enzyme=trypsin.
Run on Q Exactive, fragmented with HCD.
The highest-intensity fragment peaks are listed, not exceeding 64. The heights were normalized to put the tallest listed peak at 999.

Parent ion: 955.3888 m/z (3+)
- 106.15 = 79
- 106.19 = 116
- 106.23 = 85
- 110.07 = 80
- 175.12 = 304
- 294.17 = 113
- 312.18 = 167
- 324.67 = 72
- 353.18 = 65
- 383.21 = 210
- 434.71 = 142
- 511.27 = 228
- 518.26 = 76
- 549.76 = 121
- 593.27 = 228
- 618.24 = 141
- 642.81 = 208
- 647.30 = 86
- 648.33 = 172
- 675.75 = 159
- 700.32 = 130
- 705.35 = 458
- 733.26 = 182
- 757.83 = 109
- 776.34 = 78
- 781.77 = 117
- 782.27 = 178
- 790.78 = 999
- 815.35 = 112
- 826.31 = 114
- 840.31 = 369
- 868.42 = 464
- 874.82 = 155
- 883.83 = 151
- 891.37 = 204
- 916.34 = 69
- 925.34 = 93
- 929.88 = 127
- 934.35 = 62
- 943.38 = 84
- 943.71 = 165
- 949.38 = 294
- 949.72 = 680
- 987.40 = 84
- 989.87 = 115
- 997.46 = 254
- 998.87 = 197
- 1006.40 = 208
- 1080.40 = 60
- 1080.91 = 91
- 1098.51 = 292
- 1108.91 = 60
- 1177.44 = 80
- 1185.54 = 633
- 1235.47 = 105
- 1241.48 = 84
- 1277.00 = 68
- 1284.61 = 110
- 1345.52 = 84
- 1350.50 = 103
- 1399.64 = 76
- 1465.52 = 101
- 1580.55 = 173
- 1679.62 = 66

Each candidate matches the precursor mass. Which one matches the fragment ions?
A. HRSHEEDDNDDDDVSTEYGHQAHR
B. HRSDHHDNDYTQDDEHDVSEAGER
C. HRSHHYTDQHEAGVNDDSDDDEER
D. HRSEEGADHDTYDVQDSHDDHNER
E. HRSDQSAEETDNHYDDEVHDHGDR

It's A: HRSHEEDDNDDDDVSTEYGHQAHR. The b and y ion matches total 48 for A, 4 for B, 4 for C, 3 for D and 3 for E.

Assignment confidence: 99%
Matched peaks: 110.07: Imm-H | 175.12: y1 | 294.17: b2 | 312.18: y2 | 324.67: y5^2 | 353.18: y6^2 | 383.21: y3 | 434.71: y7^2 | 511.27: y4 | 518.26: b4 | 549.76: y9^2 | 593.27: y10^2 | 618.24: b10^2 | 642.81: y11^2 | 647.30: b5 | 648.33: y5 | 675.75: b11^2 | 700.32: y12^2 | 705.35: y6 | 733.26: b12^2 | 757.83: y13^2 | 776.34: b6 | 781.77: b13-H2O^2 | 782.27: b13-NH3^2 | 790.78: b13^2 | 815.35: y14^2 | 840.31: b14^2 | 868.42: y7 | 874.82: b15-H2O^2 | 883.83: b15^2 | 891.37: b7 | 925.34: b16-H2O^2 | 929.88: y16^2 | 934.35: b16^2 | 949.38: p-H2O^3 | 949.72: p-NH3^3 | 987.40: y17^2 | 989.87: b17-H2O^2 | 997.46: y8 | 998.87: b17^2 | 1006.40: b8 | 1080.40: b18^2 | 1080.91: b18^2+i | 1098.51: y9 | 1108.91: b19^2 | 1177.44: b20^2 | 1185.54: y10 | 1235.47: b10 | 1241.48: b21^2 | 1277.00: b22^2 | 1284.61: y11 | 1345.52: b23^2 | 1350.50: b11 | 1399.64: y12 | 1465.52: b12 | 1580.55: b13 | 1679.62: b14